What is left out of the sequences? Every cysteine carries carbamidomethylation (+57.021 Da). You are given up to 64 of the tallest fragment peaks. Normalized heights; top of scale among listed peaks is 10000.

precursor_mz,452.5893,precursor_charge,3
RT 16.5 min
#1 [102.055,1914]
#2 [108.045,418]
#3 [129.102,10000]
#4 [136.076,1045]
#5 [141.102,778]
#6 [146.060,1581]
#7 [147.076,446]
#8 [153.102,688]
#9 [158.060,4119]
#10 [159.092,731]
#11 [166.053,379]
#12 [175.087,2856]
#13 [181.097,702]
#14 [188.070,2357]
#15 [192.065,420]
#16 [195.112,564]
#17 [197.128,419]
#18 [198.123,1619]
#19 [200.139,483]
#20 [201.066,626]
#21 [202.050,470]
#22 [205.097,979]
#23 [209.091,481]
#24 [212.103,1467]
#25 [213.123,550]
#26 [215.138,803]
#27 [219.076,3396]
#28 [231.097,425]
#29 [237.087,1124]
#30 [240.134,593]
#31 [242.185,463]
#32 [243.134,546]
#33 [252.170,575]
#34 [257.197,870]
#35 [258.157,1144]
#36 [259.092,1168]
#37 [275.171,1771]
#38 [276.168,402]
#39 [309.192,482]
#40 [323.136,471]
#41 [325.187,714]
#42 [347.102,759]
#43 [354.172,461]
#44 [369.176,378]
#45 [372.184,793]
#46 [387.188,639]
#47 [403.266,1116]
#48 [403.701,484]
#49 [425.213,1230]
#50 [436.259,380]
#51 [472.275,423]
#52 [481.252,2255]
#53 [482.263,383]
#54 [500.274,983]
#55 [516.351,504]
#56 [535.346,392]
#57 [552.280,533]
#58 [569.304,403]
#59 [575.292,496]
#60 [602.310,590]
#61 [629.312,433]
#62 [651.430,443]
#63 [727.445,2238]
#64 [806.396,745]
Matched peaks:
102.055	immonium E
147.076	y2
240.134	b2-H2O
275.171	y3
369.176	b3-H2O
387.188	b3
403.266	y4
472.275	a4
482.263	b4-H2O
500.274	b4
516.351	y5
629.312	b5
727.445	y7
Putative peptide: KEEIEPNLKKGA
ID confidence: 90%
Runners-up: none close
Formula: C59H102N16O20
Calculated monoisotopic mass: 1354.7456 Da
Mass error: +0.3 ppm
Intensity explained: 17%
Bonds covered: 7 of 11
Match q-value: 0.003
Taxon: Pseudomonas aeruginosa
Precursor neutral mass: 1354.746 Da
Peptide ends: one end was not made by the enzyme
Stretches of unproven order: K1-E3, P6-N7, G11-A12

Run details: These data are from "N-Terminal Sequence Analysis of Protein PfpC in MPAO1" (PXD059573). The specimen is from Pseudomonas aeruginosa PAO1. The sample: strain: MPAO1; extract: in-gel protease digest. Digestion: chymotrypsin. Instrument: Q Exactive HF.